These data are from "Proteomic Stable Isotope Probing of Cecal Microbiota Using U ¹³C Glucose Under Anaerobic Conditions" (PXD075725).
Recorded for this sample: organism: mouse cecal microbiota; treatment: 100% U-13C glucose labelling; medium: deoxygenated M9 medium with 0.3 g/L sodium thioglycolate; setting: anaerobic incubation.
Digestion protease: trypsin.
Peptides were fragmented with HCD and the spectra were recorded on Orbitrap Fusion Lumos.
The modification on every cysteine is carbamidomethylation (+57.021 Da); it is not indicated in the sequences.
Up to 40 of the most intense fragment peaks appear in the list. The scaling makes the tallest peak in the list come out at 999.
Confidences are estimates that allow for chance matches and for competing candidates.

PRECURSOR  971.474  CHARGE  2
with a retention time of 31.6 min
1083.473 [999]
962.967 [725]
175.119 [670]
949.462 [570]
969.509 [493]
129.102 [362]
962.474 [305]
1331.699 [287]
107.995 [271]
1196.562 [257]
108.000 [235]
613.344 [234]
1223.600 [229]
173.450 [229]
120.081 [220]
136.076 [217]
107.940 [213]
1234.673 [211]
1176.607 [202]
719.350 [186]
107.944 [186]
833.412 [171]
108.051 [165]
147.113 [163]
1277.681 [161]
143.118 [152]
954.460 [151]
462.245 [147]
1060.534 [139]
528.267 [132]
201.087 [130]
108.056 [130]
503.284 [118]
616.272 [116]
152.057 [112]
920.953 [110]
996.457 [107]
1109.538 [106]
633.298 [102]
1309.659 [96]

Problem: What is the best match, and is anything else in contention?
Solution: TGFRQEYNLSINGGTER
Match confidence: 99%

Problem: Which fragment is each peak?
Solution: imm(F) 120.081 | imm(Y) 136.076 | y1 175.119 | b4 462.245 | y6-17 616.272 | y6 633.298 | b6 719.350 | y8 833.412 | y16^2 920.953 | parent-18^2 962.474 | parent-17^2 962.967 | b8 996.457 | y10 1060.534 | b9 1109.538 | b10 1196.562 | y11 1223.600 | b11 1309.659

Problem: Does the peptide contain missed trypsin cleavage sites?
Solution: Yes, 1: after R4.

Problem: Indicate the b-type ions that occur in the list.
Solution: b4, b6, b8, b9, b10 and b11.

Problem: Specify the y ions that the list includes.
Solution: y1, y6, y8, y10, y11 and y16.

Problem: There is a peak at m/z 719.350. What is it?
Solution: m/z 719.350 is labelled b6, which refers to the first 6 residues (TGFRQE), charge 1+.